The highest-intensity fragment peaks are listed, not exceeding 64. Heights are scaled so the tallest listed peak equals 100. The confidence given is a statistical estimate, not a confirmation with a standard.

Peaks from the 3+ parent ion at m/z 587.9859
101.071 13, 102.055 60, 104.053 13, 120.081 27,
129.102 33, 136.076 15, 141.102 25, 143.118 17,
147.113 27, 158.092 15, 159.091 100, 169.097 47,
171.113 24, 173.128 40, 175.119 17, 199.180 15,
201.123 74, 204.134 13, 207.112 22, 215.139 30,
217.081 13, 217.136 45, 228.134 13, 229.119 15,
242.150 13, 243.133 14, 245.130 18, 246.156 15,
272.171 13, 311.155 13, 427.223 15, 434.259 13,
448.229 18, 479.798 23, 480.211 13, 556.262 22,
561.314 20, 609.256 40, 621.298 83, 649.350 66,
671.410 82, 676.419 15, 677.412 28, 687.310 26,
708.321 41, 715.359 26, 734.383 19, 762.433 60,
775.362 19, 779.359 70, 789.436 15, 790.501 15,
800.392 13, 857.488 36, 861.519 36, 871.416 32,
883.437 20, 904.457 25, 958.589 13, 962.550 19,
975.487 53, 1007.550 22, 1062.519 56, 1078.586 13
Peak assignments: [(649.350, "y6"), (762.433, "y7"), (129.102, "y1-H2O"), (147.113, "y1"), (687.310, "b8"), (171.113, "b2"), (883.437, "b10-H2O"), (962.550, "y9"), (143.118, "a2"), (434.259, "y4"), (242.150, "b3"), (101.071, "immonium Q"), (800.392, "b9"), (104.053, "immonium M")]
Candidate: LGAAMGADITVLSQSLSK
Estimated confidence: 80%
Other contenders: IGAAMGADITVLSQSLSK, 20%
Measured neutral mass: 1760.936 Da
Probable second peptide in the scan: MIAPSLEEIAVEM(ox)EGK/3 at m/z 588.29, with y2 204.134, b2 245.130, y4 480.211, y5 609.256, y6 708.321, y7 779.359, b8 871.416

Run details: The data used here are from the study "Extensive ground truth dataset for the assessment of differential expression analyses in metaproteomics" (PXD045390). Cleavage enzyme: trypsin. Acquisition details: instrument Orbitrap Exploris 480, fragmentation HCD.